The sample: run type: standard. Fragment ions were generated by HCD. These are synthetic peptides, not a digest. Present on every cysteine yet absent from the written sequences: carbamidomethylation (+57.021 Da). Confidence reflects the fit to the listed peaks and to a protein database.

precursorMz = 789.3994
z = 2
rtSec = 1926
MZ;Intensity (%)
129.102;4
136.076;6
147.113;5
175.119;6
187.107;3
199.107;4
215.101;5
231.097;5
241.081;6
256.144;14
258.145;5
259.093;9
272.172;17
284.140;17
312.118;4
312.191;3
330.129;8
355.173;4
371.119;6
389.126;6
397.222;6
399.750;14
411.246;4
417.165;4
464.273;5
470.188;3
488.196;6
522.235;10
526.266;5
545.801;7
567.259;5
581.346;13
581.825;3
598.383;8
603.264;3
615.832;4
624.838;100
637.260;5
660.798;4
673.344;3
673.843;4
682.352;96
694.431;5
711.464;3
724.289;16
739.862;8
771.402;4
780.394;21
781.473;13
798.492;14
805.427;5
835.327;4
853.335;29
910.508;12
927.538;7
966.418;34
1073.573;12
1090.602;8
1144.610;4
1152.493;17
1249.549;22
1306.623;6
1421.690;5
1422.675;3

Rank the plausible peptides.
VDDSAYESLGLRPR (99%)

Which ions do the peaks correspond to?
Imm-Y 136.076, y1 175.119, a2 187.107, b2 215.101, int SLG 258.145, y2 272.172, b3-18 312.118, b3 330.129, y7(2+) 399.750, y3-17 411.246, b4 417.165, y8(2+) 464.273, b5-18 470.188, b5 488.196, y9(2+) 545.801, y5-17 581.346, y5 598.383, y11-18(2+) 615.832, y11(2+) 624.838, y12-18(2+) 673.344, y12-17(2+) 673.843, y12(2+) 682.352, y6-17 694.431, y6 711.464, y13(2+) 739.862, p-18(2+) 780.394, y7-17 781.473, y7 798.492, y8-17 910.508, y8 927.538, y9-17 1073.573, y9 1090.602, y10-17 1144.610, b12 1306.623

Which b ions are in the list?
b2, b3, b4, b5 and b12.